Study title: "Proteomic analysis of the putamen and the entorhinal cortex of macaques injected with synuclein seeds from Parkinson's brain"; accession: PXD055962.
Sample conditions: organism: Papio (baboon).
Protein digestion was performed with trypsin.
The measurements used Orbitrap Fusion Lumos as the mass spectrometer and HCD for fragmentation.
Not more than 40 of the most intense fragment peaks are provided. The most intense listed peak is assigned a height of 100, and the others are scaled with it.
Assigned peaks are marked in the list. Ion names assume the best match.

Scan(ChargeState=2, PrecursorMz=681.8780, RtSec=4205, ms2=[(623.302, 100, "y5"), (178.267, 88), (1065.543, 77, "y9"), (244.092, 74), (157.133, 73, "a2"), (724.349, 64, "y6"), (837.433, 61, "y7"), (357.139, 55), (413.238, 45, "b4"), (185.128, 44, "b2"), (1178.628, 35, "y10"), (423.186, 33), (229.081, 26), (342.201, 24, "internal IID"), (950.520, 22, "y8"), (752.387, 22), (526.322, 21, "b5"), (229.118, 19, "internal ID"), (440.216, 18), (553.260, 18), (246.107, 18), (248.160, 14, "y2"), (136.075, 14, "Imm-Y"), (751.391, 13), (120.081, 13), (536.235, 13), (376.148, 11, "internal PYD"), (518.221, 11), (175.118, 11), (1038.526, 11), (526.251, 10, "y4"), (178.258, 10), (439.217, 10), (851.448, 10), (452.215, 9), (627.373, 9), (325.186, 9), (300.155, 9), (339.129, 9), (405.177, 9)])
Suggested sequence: AIIDILTPYDTK
Confidence in the match: 0.99
Modified residues: none
Molecular formula: C63H103N13O20
Monoisotopic mass: 1361.7442 Da
Mass error: -2.0 ppm
Matched intensity: 55%
Bonds covered: 8 of 11
Measured neutral mass: 1361.741 Da
Specificity: one end was not made by the enzyme
Order not fixed by the main ion series: A1-I2, Y9-D10, T11-K12